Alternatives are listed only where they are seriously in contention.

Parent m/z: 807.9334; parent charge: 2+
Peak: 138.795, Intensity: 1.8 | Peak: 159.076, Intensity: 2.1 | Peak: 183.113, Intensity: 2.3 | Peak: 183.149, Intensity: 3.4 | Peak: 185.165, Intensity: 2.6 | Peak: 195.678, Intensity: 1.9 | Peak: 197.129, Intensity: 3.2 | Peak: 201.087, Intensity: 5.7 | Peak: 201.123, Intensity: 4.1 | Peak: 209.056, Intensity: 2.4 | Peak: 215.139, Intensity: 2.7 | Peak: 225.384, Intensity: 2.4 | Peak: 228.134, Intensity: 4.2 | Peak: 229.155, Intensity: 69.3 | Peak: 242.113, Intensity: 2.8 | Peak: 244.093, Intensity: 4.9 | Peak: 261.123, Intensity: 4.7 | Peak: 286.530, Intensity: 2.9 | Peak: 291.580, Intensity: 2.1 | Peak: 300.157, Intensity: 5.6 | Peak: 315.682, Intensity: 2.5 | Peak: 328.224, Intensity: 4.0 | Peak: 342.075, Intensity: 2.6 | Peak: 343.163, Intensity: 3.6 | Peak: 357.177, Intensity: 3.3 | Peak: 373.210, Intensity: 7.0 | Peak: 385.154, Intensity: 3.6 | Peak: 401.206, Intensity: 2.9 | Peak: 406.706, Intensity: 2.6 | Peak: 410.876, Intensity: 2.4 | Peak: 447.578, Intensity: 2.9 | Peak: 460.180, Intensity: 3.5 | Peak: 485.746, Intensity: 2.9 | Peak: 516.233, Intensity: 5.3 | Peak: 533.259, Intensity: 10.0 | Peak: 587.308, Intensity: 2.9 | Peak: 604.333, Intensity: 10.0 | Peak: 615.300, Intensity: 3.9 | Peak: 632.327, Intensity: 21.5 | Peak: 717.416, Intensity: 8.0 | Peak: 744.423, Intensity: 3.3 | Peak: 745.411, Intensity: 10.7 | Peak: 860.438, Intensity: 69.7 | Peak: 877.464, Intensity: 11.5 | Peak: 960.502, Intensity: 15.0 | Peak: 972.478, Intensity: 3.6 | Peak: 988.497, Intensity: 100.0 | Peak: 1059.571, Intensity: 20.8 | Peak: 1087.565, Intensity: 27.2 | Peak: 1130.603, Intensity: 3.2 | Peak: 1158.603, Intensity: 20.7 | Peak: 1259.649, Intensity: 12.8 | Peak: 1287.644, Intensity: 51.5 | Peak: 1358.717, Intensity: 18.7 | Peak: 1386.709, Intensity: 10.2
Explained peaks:
197.13 int(VP)
201.09 int(AE)
228.13 int(QV)
229.16 y(2)
244.09 int(DQ)
300.16 int(VAE)
328.22 y(3)
343.16 int(DQV)
357.18 int(IDQ)
373.21 b(7) 2+
485.75 b(9)-H2O 2+
516.23 b(5)-NH3
533.26 b(5)
604.33 a(6)
615.30 b(6)-NH3
632.33 b(6)
717.42 a(7)
745.41 b(7)
860.44 b(8)
960.50 a(9)
988.50 b(9)
1059.57 a(10)
1087.57 b(10)
1130.60 a(11)
1158.60 b(11)
1259.65 a(12)
1287.64 b(12)
1358.72 a(13)
1386.71 b(13)
Peptide matches:
1. [Gln->pyro-Glu]-QARGHVIDQVAEVPL 0.99
Modifications: cyclisation to pyroglutamate on the N-terminus; Calculated mass: 1613.8526 Da; Error: -0.2 ppm; Share of listed intensity explained: 87%; Bonds covered: 9 of 14

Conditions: Derived from Caenorhabditis elegans. Protein digestion was performed with chymotrypsin.